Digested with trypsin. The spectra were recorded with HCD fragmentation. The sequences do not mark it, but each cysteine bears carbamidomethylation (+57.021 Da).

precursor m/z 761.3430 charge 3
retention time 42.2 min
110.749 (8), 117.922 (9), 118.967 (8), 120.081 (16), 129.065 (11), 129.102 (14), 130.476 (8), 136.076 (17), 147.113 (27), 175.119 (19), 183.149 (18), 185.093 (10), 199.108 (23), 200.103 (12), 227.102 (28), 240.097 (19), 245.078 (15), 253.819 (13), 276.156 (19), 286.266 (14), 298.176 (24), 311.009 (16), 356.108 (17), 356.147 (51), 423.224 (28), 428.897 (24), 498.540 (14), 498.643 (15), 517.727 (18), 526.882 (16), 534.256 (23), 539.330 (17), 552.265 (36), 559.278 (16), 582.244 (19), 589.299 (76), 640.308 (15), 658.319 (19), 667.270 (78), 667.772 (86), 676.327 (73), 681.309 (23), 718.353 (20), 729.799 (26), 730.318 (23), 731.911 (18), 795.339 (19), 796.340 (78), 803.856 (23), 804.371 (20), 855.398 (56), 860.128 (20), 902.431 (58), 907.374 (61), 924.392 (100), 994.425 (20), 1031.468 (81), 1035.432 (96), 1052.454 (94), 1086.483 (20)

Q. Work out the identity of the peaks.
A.
ion	m/z
y1+ +K	147.113
y2+ +E	276.156
y3+ +F	423.224
y4+ +E	552.265
y5+ +E	681.309
y6+ +D	796.340
y7+ +Q	924.392
y8+ +Q	1052.454
y13++	803.856
b3+ +PLS	298.176
b6+ +SGF	589.299
b7+ +S	676.327
b9+ +PE	902.431
b10+ +E	1031.468
y1-H2O+	129.102
y4-H2O+	534.256
y7-NH3+	907.374
y8-NH3+	1035.432
y8-H2O++	517.727
y9-NH3++	582.244
y13-NH3++	795.339
b7-H2O+	658.319
a2+	183.149
internal SP	185.093
internal PE-CO	199.108
internal AQ	200.103
internal PE	227.102
internal DE	245.078
internal PEE	356.147
F immonium	120.081

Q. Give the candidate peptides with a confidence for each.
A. PLSSGFSPEEAQQQDEEFEK
ID confidence: 0.99
Other candidates: nothing close